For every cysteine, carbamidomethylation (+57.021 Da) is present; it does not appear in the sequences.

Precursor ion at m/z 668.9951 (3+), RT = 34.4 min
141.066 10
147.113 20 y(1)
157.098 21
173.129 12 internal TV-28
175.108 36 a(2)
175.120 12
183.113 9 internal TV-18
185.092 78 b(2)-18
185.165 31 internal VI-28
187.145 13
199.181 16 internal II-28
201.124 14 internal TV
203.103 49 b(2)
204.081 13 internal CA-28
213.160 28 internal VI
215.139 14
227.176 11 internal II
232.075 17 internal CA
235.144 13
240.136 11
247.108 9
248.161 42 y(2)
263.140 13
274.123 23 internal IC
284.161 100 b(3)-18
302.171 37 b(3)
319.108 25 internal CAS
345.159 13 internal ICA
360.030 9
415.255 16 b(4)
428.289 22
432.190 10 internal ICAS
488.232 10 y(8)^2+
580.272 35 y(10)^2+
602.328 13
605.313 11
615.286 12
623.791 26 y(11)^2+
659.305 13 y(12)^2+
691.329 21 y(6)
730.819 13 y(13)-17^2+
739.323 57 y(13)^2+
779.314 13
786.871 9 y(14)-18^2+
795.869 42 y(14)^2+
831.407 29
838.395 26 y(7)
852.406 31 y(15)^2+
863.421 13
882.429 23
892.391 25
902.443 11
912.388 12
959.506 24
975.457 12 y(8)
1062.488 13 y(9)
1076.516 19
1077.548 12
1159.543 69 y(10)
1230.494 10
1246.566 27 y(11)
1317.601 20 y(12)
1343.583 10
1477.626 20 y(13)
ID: TTVIICASPSHFNEAETK
Confidence in the match: confident, 99%
Alternative assignments: none
Modifications: only the fixed ones; Calculated mass: 2003.9622 Da; Precursor error: +0.6 ppm; Share of listed intensity explained: 73%; Observed mass: 2003.963 Da

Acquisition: Proteolytic enzyme: trypsin. Fragmented by HCD.